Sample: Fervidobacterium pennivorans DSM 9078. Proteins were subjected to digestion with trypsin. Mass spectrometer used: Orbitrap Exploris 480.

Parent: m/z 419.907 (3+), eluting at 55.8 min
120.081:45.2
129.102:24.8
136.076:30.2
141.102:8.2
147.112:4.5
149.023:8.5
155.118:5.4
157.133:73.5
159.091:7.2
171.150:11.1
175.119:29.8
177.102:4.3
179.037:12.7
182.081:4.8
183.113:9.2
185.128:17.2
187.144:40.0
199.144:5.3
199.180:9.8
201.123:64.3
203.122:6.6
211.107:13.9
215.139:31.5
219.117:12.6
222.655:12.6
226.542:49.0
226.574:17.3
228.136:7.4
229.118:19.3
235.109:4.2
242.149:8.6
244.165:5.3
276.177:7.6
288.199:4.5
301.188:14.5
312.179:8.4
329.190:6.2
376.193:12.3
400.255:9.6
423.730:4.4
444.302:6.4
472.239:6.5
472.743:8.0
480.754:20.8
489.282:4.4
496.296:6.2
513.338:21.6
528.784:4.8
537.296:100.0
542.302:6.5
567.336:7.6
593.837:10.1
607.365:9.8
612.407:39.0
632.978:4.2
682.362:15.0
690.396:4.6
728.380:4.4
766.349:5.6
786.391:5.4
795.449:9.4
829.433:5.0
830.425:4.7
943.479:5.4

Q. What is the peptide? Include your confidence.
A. AILNTWDRLR
Confidence: near certain

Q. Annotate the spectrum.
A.
* 157.13 = a2
* 159.09 = Imm-W
* 175.12 = y1
* 185.13 = b2
* 222.66 = y3^2
* 288.20 = y2
* 423.73 = y6^2
* 444.30 = y3
* 472.24 = y7-NH3^2
* 480.75 = y7^2
* 528.78 = y8-NH3^2
* 537.30 = y8^2
* 542.30 = b9^2
* 593.84 = y9^2
* 682.36 = b6-NH3
* 728.38 = y5-NH3
* 829.43 = y6-NH3
* 943.48 = y7-NH3
Probable co-eluting peptide: DLVLVGPK (2+, m/z 420.76): y1 147.11, b2 229.12, y2 244.17, y3 301.19, y4 400.26, y5 513.34, y6 612.41